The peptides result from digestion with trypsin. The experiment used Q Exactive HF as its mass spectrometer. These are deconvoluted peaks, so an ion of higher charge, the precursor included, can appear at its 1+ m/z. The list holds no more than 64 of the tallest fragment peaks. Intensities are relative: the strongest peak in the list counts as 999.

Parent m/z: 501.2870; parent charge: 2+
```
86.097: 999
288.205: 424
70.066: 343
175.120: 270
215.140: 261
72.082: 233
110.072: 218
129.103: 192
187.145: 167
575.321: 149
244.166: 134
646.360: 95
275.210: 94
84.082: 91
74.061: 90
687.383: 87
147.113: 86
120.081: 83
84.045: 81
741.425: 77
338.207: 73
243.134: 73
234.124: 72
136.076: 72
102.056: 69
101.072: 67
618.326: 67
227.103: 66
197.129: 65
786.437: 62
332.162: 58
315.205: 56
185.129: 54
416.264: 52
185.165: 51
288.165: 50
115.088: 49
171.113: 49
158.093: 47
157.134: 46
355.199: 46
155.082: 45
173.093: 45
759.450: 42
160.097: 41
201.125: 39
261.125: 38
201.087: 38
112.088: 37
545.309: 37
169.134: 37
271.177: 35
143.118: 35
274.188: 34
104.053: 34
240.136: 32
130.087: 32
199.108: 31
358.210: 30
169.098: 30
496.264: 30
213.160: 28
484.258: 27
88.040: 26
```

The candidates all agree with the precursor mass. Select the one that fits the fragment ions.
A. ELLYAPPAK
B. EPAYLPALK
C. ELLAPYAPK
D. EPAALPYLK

C

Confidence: secure
Fragment ions: {"86.097": "Imm-L/I", "70.066": "Imm-P", "215.140": "a2", "129.103": "y1-H2O", "575.321": "y5", "244.166": "y2", "646.360": "y6", "84.082": "Imm-K-NH3", "687.383": "b6", "147.113": "y1", "84.045": "Imm-E-H2O", "338.207": "b3-H2O", "243.134": "b2", "136.076": "Imm-Y", "102.056": "a1", "332.162": "int APY", "315.205": "y3", "185.129": "int LA", "288.165": "y5++", "157.134": "int LA-CO", "759.450": "y7", "261.125": "int PY", "130.087": "y1-NH3", "169.098": "int AP"}